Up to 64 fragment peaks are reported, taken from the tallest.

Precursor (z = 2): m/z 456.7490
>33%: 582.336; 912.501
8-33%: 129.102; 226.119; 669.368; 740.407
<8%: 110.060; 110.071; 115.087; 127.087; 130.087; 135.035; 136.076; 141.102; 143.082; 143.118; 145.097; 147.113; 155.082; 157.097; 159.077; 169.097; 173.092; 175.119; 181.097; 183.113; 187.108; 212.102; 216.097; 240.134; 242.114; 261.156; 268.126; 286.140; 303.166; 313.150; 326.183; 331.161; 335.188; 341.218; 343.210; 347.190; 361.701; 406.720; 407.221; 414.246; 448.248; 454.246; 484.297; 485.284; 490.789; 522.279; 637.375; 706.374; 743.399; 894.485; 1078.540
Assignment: ATASPAAPAR 0.99
Modified residues: none
Formula: C38H65N13O13
Matched intensity: 64%
Backbone bonds with an ion: 7 of 9
Organism: Homo sapiens
Observed mass: 911.483 Da
Residues the ladder does not order: A1-T2, P8-A9
Peak assignments: int. AA-CO (115.087) | int. PA-CO (141.102) | int. AA (143.082) | a2+ (145.097) | b2-H2O+ (155.082) | int. AS (159.077) | int. PA (169.097) | b2+ (173.092) | y1+ (175.119) | b3-H2O+ (226.119) | int. PAA (240.134) | a4+ (303.166) | b4-H2O+ (313.150) | y3-NH3+ (326.183) | b4+ (331.161) | y7++ (335.188) | y3+ (343.210) | y8-H2O++ (361.701) | y4+ (414.246) | y5+ (485.284) | y6+ (582.336) | y7+ (669.368) | y8+ (740.407)

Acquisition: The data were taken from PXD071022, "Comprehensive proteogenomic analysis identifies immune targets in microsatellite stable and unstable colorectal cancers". Sample origin: Homo sapiens. Sample conditions: material: primary tumor tissue (colon); clinical group: colorectal adenocarcinoma; extract: HLA class I peptides (W6/32 immunoprecipitation). The analysis was done without digesting the sample with a protease. The instrument was Orbitrap Ascend.